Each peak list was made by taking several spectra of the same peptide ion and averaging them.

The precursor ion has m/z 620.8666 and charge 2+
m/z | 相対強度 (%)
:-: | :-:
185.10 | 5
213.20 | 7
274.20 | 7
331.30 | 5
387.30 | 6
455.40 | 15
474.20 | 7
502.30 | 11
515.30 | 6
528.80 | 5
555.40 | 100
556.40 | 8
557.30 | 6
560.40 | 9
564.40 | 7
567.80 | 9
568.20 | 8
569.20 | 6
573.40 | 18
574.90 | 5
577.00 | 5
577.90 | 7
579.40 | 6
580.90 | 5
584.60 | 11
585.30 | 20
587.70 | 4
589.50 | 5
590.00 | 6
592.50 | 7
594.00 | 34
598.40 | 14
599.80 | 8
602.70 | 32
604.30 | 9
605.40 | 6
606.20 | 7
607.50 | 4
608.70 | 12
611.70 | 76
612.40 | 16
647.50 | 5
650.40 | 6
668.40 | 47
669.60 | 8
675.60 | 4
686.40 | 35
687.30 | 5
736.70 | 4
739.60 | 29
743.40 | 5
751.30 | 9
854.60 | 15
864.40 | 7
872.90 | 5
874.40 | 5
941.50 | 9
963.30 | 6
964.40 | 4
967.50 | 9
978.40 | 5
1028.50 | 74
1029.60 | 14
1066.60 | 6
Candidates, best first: {"IVSSDALPAIVR": "high"}
Calculated monoisotopic mass: 1239.7187 Da
Bonds covered: 8 of 11
Protein match: Tuberous sclerosis 2 protein homolog (tsc2, Q9UUG9)
Location: 1258-1269
Protein's organism: Schizosaccharomyces pombe
Order not shown by the fragments: S4-D5, P8-I10
Annotation:
185.10,a2
213.20,b2
274.20,y2
474.20,a5
502.30,b5
555.40,y5
556.40,y5 isotope
564.40,y11++
573.40,b6
611.70,parent-H2O++
668.40,y6
669.60,y6 isotope
686.40,b7
687.30,b7 isotope
739.60,y7
854.60,y8 or b9
941.50,y9
967.50,b10
1028.50,y10
1029.60,y10 isotope
1066.60,b11

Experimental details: Sample organism: Schizosaccharomyces pombe. Note that fragmentation was by CID. Fragment m/z values are accurate only to about 0.5.